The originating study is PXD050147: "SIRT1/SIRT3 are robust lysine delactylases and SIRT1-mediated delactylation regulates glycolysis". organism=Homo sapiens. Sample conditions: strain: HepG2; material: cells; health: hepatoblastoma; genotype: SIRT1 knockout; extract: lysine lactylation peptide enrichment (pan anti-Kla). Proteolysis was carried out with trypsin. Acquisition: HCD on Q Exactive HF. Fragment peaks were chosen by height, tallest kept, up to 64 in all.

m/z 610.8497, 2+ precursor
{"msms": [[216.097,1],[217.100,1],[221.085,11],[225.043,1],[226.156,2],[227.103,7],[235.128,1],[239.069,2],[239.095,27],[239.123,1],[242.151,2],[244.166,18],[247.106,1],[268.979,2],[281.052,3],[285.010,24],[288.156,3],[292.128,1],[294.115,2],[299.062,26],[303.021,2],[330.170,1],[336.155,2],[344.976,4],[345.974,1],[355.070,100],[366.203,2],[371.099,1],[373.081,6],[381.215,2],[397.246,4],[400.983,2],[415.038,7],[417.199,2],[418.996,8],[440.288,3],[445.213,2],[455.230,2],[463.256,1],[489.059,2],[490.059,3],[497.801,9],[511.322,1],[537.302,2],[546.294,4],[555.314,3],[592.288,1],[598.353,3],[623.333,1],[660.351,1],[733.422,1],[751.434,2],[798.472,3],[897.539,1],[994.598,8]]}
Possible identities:
1) PEPVK[+72.0211]SAPVPK (75%)
Peak identities:
244.166 y2+
497.801 y9++
994.598 y9+
227.103 b2+
798.472 y7+
598.353 y6+
440.288 y4+
226.156 y2-H2O+
511.322 y5+
897.539 y8+
623.333 b5+